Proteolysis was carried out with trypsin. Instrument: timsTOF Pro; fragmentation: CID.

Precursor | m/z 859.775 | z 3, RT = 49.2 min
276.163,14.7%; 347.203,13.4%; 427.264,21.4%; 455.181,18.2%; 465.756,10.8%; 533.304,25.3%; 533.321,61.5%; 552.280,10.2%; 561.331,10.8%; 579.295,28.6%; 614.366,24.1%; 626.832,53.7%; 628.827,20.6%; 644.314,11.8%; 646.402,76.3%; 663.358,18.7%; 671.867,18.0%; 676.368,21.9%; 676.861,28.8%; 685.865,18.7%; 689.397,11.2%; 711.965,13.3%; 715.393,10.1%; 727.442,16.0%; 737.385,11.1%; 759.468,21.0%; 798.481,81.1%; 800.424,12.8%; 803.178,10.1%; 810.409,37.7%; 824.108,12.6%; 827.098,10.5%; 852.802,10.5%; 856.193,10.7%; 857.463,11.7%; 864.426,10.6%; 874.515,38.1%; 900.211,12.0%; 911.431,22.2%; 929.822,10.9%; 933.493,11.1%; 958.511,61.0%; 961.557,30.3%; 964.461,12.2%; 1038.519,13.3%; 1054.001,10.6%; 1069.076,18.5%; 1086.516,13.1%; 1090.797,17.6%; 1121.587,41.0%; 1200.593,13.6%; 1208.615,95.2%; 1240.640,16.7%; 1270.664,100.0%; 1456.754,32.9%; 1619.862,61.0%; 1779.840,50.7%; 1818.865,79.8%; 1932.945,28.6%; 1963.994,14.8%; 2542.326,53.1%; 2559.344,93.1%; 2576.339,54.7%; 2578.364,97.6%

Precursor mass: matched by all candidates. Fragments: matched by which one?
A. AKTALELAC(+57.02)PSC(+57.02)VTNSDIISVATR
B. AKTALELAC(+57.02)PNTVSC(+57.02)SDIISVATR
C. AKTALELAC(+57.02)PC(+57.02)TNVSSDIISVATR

B; AKTALELAC(+57.02)PNTVSC(+57.02)SDIISVATR.

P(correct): 99%
Peak assignments:
y2	276.163
y3	347.203
y5	533.304
y10-H2O^2	552.280
b6	614.366
b12-H2O^2	626.832
y6	646.402
b13-H2O^2	676.368
b13-NH3^2	676.861
b7	727.442
y7	759.468
b8	798.481
y15^2	810.409
y8-NH3	857.463
y8	874.515
b9	958.511
y9	961.557
b10-NH3	1038.519
y10	1121.587
y11	1208.615
b12	1270.664
b14	1456.754
y16	1779.840
b17	1818.865
y18	1963.994